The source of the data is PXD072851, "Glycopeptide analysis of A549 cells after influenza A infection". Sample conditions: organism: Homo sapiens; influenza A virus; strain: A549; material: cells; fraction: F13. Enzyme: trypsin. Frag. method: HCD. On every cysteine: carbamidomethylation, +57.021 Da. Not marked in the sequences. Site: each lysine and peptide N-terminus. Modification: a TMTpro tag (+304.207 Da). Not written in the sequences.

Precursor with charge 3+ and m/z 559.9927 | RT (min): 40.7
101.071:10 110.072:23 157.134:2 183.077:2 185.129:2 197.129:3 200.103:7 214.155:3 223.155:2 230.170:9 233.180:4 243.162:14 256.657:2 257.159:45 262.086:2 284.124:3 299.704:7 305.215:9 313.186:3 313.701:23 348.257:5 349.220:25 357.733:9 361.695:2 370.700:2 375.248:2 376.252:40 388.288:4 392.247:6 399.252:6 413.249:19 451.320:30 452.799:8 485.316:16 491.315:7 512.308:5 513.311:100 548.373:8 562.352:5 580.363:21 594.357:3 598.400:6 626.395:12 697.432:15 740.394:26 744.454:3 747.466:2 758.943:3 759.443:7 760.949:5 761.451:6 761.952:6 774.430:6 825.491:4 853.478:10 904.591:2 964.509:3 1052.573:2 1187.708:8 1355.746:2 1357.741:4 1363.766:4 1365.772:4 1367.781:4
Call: AHIAQLCEK
P(correct): 99%
Next best: none found
PTMs: only the fixed ones
Formula: C61[13C]14H126N16[15N]4O20S
Theoretical neutral mass: 1676.9529 Da
Error: +2.0 ppm
Bond coverage: 8 of 8
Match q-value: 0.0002
Precursor neutral mass: 1676.956 Da
Peaks accounted for:
| m/z | ion |
|---|---|
| 513.311 | b2 |
| 257.159 | b2^2 |
| 376.252 | b1 |
| 451.320 | y1 |
| 740.394 | y3 |
| 349.220 | b4^2 |
| 110.072 | immonium H |
| 313.701 | b3^2 |
| 580.363 | y2 |
| 413.249 | b5^2 |
| 485.316 | a2 |
| 697.432 | b4 |
| 626.395 | b3 |
| 853.478 | y4 |
| 101.071 | immonium Q |
| 305.215 | intact tag |
| 200.103 | int(AQ) |
| 598.400 | a3 |
| 562.352 | y2-H2O |
| 348.257 | a1 |
| 825.491 | b5 |
| 964.509 | y5-NH3 |
| 313.186 | int(IAQ) |
| 361.695 | y3-H2O^2 |
| 185.129 | int(IA) |
| 370.700 | y3^2 |
| 1052.573 | y6 |
| 157.134 | int(IA-CO) |